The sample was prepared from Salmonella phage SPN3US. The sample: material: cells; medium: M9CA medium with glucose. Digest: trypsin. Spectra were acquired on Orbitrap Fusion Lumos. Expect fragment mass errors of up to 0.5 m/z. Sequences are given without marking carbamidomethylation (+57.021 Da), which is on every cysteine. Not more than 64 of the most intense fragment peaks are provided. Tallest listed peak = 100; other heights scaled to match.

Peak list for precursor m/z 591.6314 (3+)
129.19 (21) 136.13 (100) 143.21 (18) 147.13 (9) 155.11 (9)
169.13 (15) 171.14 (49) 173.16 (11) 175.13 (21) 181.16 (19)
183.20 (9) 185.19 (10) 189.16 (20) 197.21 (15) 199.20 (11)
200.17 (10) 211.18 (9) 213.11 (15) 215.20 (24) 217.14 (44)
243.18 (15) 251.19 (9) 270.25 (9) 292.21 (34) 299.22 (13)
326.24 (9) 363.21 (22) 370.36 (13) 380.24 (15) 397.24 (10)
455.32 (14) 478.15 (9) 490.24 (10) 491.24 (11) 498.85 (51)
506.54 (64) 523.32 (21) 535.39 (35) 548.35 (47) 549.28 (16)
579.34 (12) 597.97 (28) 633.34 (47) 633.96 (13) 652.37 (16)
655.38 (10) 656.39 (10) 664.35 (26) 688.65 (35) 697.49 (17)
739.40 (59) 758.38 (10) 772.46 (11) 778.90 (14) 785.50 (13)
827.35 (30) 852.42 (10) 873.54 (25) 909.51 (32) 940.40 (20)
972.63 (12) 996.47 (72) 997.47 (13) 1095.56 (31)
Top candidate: TDYQAVVSGISEGYKR - very high
Calculated monoisotopic mass: 1771.8741 Da
Error: -1.0 ppm
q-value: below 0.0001
Precursor neutral mass: 1771.872 Da
Order not fixed by the main ion series: T1-D2, G13-K15
Interpreted peaks: y1 = 175.13, y4 = 523.32, y5 = 652.37, y6 = 739.40, y6^2 = 370.36, y7 = 852.42, y8 = 909.51, y8^2 = 455.32, y9 = 996.47, y9^2 = 498.85, y10 = 1095.56, y10^2 = 548.35, y11^2 = 597.97, y12^2 = 633.34, y13^2 = 697.49, y14^2 = 778.90, b2 = 217.14, b3 = 380.24, b5 = 579.34, b4-NH3 = 491.24, a2 = 189.16, imm Y = 136.13, y9 M+1 = 997.47